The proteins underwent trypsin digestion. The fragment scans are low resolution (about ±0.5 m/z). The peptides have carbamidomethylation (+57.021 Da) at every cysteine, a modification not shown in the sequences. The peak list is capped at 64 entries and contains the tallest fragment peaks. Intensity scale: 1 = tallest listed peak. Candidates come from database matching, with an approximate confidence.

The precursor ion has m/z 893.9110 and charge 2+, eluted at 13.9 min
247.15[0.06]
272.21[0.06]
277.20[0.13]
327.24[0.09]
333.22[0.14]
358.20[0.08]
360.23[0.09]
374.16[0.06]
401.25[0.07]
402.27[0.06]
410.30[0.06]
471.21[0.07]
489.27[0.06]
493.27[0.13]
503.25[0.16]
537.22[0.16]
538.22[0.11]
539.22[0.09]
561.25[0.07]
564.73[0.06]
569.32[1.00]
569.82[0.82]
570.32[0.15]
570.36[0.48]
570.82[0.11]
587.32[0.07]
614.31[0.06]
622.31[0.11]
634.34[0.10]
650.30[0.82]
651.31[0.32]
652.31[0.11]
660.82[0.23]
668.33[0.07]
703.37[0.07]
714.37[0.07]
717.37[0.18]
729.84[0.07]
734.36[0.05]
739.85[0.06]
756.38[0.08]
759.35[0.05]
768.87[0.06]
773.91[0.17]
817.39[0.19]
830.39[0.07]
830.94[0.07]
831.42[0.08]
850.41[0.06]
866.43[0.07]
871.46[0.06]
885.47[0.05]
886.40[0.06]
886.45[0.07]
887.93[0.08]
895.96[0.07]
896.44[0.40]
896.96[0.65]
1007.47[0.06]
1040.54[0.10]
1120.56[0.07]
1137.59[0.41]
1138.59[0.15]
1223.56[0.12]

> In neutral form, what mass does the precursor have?
Mass (neutral) 1785.807 Da, computed as (m/z − 1.00728) × 2.

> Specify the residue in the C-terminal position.
Residue: arginine (R).

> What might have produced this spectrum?
YLDEEPPLNEGEEPR (confident, 99%)

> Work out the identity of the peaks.
272.21  y2
277.20  b2
374.16  b3-H2O
401.25  y3
493.27  a4
503.25  b4-H2O
569.32  y10²⁺
587.32  y5
622.31  a5
650.30  b5
651.31  b5 13C
830.39  y7
1040.54  y9
1120.56  y10-NH3
1137.59  y10
1138.59  y10 13C

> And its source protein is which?
1,3-beta-glucan synthase component GSC2 (GSC2, P40989), residues 1051 to 1065.

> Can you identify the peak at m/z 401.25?
m/z 401.25 is y3: the last 3 residues (EPR), charge 1+.

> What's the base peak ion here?
m/z 569.32: y10²⁺, the last 10 residues (PPLNEGEEPR), charge 2+.